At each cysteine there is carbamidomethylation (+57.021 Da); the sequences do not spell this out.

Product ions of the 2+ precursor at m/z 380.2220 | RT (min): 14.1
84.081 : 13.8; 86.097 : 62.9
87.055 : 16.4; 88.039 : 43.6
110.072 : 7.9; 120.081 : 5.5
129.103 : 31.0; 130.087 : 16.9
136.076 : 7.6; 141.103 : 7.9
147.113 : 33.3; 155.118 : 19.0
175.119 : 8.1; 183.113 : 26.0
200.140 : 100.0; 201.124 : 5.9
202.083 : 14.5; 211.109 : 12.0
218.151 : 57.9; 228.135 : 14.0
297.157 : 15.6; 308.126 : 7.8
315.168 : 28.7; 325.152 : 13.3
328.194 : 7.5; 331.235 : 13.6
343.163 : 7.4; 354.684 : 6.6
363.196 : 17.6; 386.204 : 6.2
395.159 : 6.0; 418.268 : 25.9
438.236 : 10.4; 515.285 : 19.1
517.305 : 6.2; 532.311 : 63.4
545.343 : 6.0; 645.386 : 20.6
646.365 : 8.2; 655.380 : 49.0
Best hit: NLNSIAK (confidence 95%) / NISVQAK (confidence 5%)
Modified residues: none
Elemental formula: C32H58N10O11
Precursor mass error: +1.0 ppm
Share of listed intensity explained: 67%
Bond coverage: 5 of 6
Precursor neutral mass: 758.429 Da
Order taken from the database: N1-L2
Matched peaks for the first candidate: 84.081: K-NH3 immonium; 86.097: L/I immonium; 87.055: a1+; 129.103: y1-H2O+; 130.087: y1-NH3+; 147.113: y1+; 200.140: a2+; 201.124: y2-NH3+; 202.083: int(NS); 211.109: b2-NH3+; 218.151: y2+; 228.135: b2+; 297.157: int(LNS-H2O); 315.168: int(LNS); 325.152: b3-NH3+; 331.235: y3+; 386.204: int(NSIA); 418.268: y4+; 515.285: y5-NH3+; 532.311: y5+

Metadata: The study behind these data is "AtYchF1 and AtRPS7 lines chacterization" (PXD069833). Organism(s): Arabidopsis thaliana. Recorded for this sample: material: whole seedlings; time: 11 days old. The peptides come from proteins digested with trypsin. The instrument in this experiment was Orbitrap Fusion Lumos; ions were fragmented by HCD.